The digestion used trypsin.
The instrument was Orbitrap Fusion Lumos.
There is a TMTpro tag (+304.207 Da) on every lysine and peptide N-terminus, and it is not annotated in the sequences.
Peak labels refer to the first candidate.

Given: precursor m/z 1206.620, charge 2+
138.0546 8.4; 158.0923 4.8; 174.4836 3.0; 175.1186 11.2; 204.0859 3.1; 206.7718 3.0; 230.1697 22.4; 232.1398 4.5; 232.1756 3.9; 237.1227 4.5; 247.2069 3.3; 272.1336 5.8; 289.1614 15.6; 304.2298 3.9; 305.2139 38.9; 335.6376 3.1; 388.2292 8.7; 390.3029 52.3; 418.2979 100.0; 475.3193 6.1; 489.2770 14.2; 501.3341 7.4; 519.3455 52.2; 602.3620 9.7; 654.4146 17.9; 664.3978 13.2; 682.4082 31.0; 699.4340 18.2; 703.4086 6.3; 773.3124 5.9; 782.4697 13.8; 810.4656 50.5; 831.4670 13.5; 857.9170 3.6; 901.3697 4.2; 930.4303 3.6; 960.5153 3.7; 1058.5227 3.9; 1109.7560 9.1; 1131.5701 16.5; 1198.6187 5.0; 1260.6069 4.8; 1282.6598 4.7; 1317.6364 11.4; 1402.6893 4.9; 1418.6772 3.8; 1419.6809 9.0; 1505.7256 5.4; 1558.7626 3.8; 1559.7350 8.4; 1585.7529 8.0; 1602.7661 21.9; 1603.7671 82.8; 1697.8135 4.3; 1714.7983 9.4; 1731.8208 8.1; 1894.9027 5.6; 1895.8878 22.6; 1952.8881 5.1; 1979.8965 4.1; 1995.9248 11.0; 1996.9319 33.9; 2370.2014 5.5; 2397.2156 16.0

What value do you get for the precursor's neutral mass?
2411.225 Da [(m/z − 1.00728) × 2].

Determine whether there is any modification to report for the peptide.
No, none.

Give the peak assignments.
158.0923: y1-NH3
175.1186: y1
232.1398: y2
272.1336: y3-NH3
289.1614: y3
305.2139: tag ion
388.2292: y4
390.3029: a1
418.2979: b1
489.2770: y5
501.3341: b2-H2O
519.3455: b2
602.3620: y6
654.4146: a3
664.3978: b3-H2O
682.4082: b3
703.4086: y7
782.4697: a4
810.4656: b4
831.4670: y8
960.5153: y9
1131.5701: y11
1260.6069: y12
1317.6364: y13
1418.6772: y14
1505.7256: y15
1585.7529: y16-NH3
1602.7661: y16

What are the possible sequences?
ITYQPSTGEGNEQTITVGGR
Estimated probability: 0.99
Could also be: none in contention